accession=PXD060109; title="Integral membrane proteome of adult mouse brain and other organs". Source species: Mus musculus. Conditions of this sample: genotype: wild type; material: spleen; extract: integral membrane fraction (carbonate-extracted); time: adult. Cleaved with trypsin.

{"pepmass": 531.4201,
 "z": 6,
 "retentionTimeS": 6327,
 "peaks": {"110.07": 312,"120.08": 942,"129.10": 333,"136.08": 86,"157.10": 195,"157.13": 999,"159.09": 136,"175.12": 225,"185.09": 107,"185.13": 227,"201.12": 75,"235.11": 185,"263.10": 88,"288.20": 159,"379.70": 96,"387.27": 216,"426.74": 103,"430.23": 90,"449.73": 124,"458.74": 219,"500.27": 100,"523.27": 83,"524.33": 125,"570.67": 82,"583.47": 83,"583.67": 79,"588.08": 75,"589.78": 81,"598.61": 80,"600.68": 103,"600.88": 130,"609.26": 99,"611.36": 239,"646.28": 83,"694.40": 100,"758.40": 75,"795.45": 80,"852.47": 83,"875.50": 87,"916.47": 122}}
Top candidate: AISPDKDNFHFEVKDDFDFGTM[Oxidation]SHVIR (confidence 90%)
Elemental formula: C142H207N37O45S
Theoretical neutral mass: 3182.4767 Da
Precursor mass error: +0.1 ppm
Cleavages seen: 10 of 26
Source protein: NAD(P) transhydrogenase, mitochondrial (Nnt, Q61941)
Protein positions: 398-424
Species: Mus musculus
Fragment ions: Imm-H = 110.07 | Imm-F = 120.08 | int(SP-CO) = 157.10 | a2 = 157.13 | y1 = 175.12 | int(SP) = 185.09 | b2 = 185.13 | int(IS) = 201.12 | int(DF-CO) = 235.11 | int(DF) = 263.10 | y2 = 288.20 | y6++ = 379.70 | y3 = 387.27 | y8-CH4SO++ = 426.74 | y7++ = 430.23 | y8-H2O++ = 449.73 | y8++ = 458.74 | y9-H2O++ = 523.27 | y4 = 524.33 | y10++ = 589.78 | y5 = 611.36 | y6-CH4SO = 694.40 | y6 = 758.40 | y7-CH4SO = 795.45 | y8-CH4SO = 852.47 | y8 = 916.47